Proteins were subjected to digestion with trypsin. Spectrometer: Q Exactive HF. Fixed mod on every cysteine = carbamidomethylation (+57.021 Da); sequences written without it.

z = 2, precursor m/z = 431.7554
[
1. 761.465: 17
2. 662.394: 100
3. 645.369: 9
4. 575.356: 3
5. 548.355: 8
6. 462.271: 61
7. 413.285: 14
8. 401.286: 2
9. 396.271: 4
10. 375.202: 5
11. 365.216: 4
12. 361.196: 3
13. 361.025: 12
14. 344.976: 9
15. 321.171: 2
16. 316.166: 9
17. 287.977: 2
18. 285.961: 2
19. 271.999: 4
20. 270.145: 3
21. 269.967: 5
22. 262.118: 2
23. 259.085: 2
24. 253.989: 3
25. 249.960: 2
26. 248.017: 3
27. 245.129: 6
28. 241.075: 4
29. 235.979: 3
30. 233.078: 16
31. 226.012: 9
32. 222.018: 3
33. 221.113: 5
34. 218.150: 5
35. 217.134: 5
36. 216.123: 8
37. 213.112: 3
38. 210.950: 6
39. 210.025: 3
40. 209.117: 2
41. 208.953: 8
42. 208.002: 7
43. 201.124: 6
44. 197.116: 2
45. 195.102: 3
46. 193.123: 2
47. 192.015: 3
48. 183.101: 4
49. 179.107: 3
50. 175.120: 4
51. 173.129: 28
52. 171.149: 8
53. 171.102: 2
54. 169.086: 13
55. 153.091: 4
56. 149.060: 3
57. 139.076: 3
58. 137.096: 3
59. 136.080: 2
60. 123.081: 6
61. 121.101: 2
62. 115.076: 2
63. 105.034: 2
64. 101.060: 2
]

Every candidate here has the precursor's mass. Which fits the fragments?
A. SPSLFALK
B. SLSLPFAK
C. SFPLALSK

Result: B, SLSLPFAK. b and y ions matched to peaks: 0 for A, 7 for B and 0 for C.

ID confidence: 95%
Fragment matches: 662.394 = y(6) | 462.271 = y(4) | 173.129 = a(2) | 645.369 = b(6) | 316.166 = PFA internal | 245.129 = PF internal | 201.124 = b(2) | 217.134 = PF-CO internal | 218.150 = y(2) | 365.216 = y(3) | 575.356 = y(5) | 270.145 = b(3)-H2O